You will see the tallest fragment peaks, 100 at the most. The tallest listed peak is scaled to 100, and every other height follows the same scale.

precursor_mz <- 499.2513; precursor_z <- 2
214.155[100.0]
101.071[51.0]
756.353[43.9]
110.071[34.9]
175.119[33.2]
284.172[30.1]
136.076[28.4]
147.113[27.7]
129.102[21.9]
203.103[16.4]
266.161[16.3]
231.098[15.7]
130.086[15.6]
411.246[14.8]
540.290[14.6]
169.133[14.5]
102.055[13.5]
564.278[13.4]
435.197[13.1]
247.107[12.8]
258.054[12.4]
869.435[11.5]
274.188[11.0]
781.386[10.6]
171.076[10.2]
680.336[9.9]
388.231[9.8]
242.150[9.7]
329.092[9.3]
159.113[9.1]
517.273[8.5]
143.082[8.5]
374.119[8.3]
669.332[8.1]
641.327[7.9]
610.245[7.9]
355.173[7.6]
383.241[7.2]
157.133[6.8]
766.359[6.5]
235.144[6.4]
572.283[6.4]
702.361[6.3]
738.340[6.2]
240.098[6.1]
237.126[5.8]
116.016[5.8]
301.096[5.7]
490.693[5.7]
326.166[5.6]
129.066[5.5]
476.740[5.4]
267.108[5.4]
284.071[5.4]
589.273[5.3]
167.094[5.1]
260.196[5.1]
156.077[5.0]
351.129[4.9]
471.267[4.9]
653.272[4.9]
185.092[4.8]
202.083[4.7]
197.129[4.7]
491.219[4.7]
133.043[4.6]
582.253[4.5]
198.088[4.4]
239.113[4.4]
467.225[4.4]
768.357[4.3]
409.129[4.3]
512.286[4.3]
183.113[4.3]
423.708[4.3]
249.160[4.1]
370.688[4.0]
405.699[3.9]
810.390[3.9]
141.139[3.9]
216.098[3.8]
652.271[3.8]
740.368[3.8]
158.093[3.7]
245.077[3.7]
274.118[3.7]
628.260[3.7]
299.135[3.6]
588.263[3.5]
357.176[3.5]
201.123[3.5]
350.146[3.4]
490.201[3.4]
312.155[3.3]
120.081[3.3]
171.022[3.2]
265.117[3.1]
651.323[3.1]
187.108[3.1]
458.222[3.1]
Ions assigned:
mz,ion
147.11,y1
284.17,y2
383.24,y3
512.29,y4
641.33,y5
756.35,y6
869.44,y7
129.07,b1
242.15,b2
357.18,b3
129.10,y1-18
130.09,y1-17
266.16,y2-18
738.34,y6-18
101.07,a1
214.16,a2
374.12,int DEE
102.06,imm(E)
110.07,imm(H)
Peptide candidates: {"[Carbamidomethyl]-ALDEEVHK": 0.80}

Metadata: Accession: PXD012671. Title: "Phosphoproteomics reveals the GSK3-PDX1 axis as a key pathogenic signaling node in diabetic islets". The study covers Homo sapiens and Mus musculus. Sample details: material: pancreatic islets. Peptides were produced with trypsin as the protease. Mass spectrometer: Q Exactive. Fragmentation method: HCD.